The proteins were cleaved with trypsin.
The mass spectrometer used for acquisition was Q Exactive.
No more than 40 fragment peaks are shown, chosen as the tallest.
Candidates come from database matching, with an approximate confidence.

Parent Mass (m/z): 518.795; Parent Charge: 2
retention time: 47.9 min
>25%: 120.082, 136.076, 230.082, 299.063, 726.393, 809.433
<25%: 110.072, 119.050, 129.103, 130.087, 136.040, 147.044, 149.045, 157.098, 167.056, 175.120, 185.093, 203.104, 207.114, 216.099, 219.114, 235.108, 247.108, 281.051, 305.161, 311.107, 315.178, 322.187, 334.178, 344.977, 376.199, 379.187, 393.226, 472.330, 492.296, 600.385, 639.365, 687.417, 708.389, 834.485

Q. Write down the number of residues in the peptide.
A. Number of residues: 9.

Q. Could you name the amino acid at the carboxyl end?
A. R (arginine).

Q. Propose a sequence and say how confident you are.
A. TTFSQLIAR (confidence 0.99)

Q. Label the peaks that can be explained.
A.
175.120: y1 +R
472.330: y4 +LIA
600.385: y5 +Q
687.417: y6 +S
834.485: y7 +F
203.104: b2 +TT
185.093: b2-H2O
120.082: F immonium
Probably mixed in: YM[Oxidation]SFVAFR [z=2] - b2 311.107, y2 322.187, y3 393.226, y4 492.296, y5 639.365, y6 726.393